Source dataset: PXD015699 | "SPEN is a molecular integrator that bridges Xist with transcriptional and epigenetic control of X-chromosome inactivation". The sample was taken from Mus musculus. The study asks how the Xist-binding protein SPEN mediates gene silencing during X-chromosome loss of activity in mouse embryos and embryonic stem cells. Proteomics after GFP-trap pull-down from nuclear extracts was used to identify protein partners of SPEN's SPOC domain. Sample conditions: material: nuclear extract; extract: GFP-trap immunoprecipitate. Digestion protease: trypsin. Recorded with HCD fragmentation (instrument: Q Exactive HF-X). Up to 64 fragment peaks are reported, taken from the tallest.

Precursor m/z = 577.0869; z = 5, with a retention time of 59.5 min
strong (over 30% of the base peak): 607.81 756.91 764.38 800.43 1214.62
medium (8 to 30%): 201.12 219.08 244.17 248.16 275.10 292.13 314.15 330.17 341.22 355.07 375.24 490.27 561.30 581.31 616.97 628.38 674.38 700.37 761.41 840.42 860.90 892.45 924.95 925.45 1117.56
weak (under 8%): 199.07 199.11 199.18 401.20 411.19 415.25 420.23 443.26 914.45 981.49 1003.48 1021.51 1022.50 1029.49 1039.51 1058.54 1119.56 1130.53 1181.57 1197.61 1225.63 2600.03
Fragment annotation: 248.16 y2+ +TK, 924.95 y16++, 616.97 y16+++, 981.49 y17++ +L, 764.38 y20+++ +TDL, 840.42 y22+++ +DI, 292.13 b2+ +YQ, 581.31 b10++, 860.90 b15++, 275.10 b2-NH3+, 330.17 int DIT, 401.20 int ADIT, 925.45 y16++ 13C
Top candidate: YQADITDLLKEGEEDGRDQSKLETK
Probability correct: 90%
Formula: C121H197N33O48 | Calculated mass: 2880.3989 Da | Cleavages seen: 8 of 24 | Protein match: Metastasis-associated protein MTA1 (Mta1, Q8K4B0) | Position in protein: 173-197 | Taxon: Mus musculus | Precursor neutral mass: 2880.398 Da